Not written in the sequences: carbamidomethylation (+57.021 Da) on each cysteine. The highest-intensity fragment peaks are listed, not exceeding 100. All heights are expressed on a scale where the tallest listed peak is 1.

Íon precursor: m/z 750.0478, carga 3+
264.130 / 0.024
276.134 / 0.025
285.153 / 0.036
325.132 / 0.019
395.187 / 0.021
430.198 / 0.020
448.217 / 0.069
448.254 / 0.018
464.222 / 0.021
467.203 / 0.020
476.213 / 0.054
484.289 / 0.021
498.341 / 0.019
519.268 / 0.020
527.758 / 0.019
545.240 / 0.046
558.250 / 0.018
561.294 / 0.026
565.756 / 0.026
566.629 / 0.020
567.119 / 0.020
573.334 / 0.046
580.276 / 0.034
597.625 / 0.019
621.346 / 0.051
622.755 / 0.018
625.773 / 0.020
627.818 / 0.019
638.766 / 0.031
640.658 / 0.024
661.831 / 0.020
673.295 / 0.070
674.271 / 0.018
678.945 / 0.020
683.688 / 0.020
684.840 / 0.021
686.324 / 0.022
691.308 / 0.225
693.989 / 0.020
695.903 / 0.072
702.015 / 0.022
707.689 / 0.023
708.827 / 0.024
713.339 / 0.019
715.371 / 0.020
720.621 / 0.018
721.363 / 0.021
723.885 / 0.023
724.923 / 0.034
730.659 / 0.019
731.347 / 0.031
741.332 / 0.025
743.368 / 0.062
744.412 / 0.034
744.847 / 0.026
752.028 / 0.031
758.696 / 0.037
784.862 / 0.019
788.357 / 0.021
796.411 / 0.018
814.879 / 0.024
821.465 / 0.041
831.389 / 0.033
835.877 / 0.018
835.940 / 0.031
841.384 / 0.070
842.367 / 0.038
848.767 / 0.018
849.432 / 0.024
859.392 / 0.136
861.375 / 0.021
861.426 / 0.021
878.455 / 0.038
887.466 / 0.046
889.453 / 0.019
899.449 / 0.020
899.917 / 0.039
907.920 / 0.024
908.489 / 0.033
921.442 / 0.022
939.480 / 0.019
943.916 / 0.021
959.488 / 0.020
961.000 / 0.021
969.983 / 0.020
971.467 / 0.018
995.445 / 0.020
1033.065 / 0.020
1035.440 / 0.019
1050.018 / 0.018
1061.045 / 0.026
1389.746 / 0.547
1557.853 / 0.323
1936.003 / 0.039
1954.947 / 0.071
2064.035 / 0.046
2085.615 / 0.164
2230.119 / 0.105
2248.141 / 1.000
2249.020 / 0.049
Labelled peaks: 285.15 a3 | 448.22 a4 | 476.21 b4 | 484.29 y4 | 545.24 b5-H2O | 621.35 y5 | 673.30 b6-H2O | 674.27 b6-NH3 | 691.31 b6 | 788.36 b7 | 821.47 y7 | 841.38 b8-H2O | 842.37 b8-NH3 | 859.39 b8 | 878.46 y17-NH3 2+ | 908.49 y8 | 939.48 b18 2+ | 959.49 y18-H2O 2+ | 1389.75 y13 | 1557.85 y15 | 1936.00 y18 | 2064.04 y19 | 2248.14 p
Suggested sequence: PSQYSQPAPPLSSSSLHIHSK, 0.99
Monoisotopic mass: 2247.1284 Da
Precursor mass error: -3.0 ppm
Matched intensity: 58%
Backbone bonds with an ion: 11 of 20
Protein's organism: Mus musculus
Neutral mass: 2247.122 Da
Cleavage: one end was not made by the enzyme
Order taken from the database: P1-S2, S5-Q6, P9-S13, S15-L16, H19-K21

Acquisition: In terms of species, the sample is from Mus musculus. Recorded for this sample: material: bone marrow myeloma cells; treatment: immunoprecipitation with anti-YBX1 antibody; extract: YBX1 immunoprecipitate, in-gel trypsin digest. The proteins were cleaved with trypsin. Acquisition details: instrument Q Exactive HF, fragmentation CID.